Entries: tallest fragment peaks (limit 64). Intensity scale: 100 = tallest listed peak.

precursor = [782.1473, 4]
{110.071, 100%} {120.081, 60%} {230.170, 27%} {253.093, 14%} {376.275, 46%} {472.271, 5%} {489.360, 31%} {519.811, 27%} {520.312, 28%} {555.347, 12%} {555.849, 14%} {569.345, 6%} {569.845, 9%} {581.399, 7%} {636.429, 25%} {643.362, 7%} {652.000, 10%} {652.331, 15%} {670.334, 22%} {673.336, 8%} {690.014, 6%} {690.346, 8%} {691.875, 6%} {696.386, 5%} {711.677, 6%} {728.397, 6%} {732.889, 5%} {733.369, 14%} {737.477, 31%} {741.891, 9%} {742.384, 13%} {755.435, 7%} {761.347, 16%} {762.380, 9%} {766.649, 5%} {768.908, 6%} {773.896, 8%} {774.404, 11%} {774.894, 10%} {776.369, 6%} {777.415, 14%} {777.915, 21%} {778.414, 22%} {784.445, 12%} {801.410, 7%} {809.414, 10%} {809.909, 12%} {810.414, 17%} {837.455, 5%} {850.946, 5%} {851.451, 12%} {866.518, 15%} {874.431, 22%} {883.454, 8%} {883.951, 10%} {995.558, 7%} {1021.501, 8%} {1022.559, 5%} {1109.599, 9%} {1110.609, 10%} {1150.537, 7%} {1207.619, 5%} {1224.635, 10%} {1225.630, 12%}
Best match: no confident match
Neutral mass: 3124.560 Da

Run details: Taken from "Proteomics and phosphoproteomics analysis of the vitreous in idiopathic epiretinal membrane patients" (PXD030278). The analysed material came from Homo sapiens. Recorded for this sample: material: vitreous humor. The digestion used trypsin. Acquired on Orbitrap Exploris 480 with HCD.